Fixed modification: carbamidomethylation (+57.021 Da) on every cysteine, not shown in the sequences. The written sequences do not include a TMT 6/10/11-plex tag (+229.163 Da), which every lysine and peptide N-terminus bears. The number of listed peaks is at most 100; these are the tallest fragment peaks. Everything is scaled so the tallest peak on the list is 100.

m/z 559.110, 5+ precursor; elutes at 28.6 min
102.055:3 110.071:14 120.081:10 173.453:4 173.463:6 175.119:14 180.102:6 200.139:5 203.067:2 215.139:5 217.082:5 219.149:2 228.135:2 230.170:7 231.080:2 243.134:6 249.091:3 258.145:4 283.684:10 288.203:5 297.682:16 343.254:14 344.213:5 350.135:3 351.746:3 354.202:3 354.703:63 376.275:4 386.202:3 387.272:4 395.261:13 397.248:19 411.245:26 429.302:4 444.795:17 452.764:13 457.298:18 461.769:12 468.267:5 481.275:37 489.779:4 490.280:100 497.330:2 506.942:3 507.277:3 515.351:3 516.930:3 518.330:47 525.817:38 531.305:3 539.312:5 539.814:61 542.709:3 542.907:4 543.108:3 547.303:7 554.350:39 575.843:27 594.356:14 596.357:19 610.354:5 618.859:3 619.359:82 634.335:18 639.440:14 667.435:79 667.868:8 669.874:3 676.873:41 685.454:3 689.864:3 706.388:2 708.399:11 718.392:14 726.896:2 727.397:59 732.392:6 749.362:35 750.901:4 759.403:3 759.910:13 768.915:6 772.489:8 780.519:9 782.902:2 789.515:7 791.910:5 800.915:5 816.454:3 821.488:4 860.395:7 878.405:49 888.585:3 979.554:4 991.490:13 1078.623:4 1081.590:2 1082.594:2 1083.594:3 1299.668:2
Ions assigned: y1 +R at 175.119, y4++ +AVK at 351.746, y5 +S at 789.515, y5++ at 395.261, y6 +V at 888.585, y6++ at 444.795, y7++ +F at 518.330, y8++ +D at 575.843, y9++ +S at 619.359, y10++ +D at 676.873, y11++ +T at 727.397, y12++ +M(ox) at 800.915, b1 +N at 344.213, b2 +L at 457.298, b3 +H at 594.356, b3++ at 297.682, b4 +N at 708.399, b4++ at 354.703, b5 +I at 821.488, b5++ at 411.245, b6++ +T at 461.769, b7 +G at 979.554, b7++ at 490.280, b8 +V at 1078.623, b8++ at 539.814, b9++ +L at 596.357, b10++ +M(ox) at 669.874, y2-NH3 at 515.351, y4-NH3 at 685.454, y5-NH3 at 772.489, y9-H2O++ at 610.354, y10-H2O++ at 667.868, y11-H2O++ at 718.392, y12-CH4SO++ at 768.915, y12-H2O++ at 791.910, b6-H2O++ at 452.764, b7-H2O++ at 481.275, b8-NH3++ at 531.305, a2 at 429.302, internal-NI-CO at 200.139, internal-DS at 203.067, internal-IT at 215.139, internal-TD at 217.082, internal-NI at 228.135, internal-M(ox)T-H2O at 231.080, internal-M(ox)T at 249.091, internal-TGV at 258.145, internal-SDF at 350.135, internal-NITG at 386.202, imm. H at 110.071, imm. F at 120.081, tag ion at 230.170
What it could be:
#1 NLHNITGVLM(ox)TDSDFVSAVKR, firm, 99%
PTMs: oxidation on M10
Theoretical neutral mass: 2790.5104 Da
Backbone bonds with an ion: 18 of 20
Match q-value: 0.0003
Protein: A-kinase anchor protein 4 (AKAP4, Q5JQC9)
Taxon: Homo sapiens
Order not fixed by the main ion series: A18-K20

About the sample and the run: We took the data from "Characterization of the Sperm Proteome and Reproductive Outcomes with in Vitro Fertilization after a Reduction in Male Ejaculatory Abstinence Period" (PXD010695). The biological material was derived from Homo sapiens. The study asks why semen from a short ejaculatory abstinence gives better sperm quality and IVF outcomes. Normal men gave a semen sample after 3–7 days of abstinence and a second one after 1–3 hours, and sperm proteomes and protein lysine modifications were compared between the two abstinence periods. Protease used: trypsin. Setup: Orbitrap Fusion, HCD.